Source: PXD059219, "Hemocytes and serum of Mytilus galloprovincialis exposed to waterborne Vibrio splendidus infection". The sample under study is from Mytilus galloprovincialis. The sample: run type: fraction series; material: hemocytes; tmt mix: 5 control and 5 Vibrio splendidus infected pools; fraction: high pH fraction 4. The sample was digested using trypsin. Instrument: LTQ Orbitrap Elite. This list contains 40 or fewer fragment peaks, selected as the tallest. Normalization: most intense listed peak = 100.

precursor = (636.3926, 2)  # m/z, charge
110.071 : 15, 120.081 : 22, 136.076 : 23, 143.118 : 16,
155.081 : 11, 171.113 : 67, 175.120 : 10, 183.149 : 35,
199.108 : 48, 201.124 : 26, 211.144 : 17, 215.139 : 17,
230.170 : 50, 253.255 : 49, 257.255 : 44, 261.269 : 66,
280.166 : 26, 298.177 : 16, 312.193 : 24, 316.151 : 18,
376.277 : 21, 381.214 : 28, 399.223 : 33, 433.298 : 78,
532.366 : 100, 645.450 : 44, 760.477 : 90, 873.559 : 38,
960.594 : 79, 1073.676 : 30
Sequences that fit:
* TPLSIDIVGK[+229.1629] (confidence 99%)
Formula: C55[13C]4H103N12[15N]O17
Monoisotopic mass: 1270.7699 Da
Matched intensity: 76%
Neutral mass: 1270.771 Da
Order taken from the database: T1-P2
Labelled peaks:
171.113 a2
183.149 int. PL-28
199.108 b2
201.124 int. LS
211.144 int. PL
230.170 intact tag
280.166 int. PLS-18
298.177 int. PLS
312.193 b3
316.151 int. SID
376.277 y1
381.214 b4-18
399.223 b4
433.298 y2
532.366 y3
645.450 y4
760.477 y5
873.559 y6
960.594 y7
1073.676 y8